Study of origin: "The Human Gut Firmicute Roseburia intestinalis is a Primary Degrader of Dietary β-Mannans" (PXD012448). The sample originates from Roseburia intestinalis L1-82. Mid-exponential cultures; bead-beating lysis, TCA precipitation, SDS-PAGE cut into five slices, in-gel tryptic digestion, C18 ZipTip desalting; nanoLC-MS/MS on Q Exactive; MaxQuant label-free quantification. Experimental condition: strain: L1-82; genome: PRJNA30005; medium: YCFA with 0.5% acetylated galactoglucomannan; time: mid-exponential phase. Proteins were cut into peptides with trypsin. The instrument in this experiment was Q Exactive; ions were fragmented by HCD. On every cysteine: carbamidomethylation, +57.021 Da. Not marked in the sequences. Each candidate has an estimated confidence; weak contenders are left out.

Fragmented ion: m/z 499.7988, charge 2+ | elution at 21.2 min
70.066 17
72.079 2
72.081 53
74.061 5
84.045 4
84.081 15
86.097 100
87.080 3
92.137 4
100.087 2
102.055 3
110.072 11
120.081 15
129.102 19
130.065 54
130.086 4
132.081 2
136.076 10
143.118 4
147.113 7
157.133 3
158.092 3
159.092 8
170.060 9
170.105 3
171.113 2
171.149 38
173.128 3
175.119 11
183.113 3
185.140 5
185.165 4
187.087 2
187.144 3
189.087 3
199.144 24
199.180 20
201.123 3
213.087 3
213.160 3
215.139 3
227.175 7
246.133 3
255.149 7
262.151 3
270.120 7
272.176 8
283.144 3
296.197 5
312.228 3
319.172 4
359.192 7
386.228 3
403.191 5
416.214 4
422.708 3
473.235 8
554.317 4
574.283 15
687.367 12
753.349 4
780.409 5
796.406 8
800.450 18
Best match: VVILTGGPDK
How sure: confident
Calculated mass: 997.5808 Da
Mass error: +2.3 ppm
Explained intensity: 62%
Cleavages seen: 7 of 9
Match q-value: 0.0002
Source protein: short-chain-enoyl-CoA hydratase (crt, C7G753)
Neutral mass: 997.583 Da
Assignments:
P immonium 70.066
V immonium 72.081
T immonium 74.061
K-NH3 immonium 84.081
L/I immonium 86.097
y1-H2O 129.102
y1-NH3 130.086
y1 147.113
a2 171.149
int. VI-CO 185.165
int. LT-CO 187.144
b2 199.144
int. IL-CO 199.180
int. PD 213.087
int. VI 213.160
int. LT 215.139
int. IL 227.175
b3 312.228
y3 359.192
y4 416.214
y5 473.235
y6 574.283
y7 687.367
y8 800.450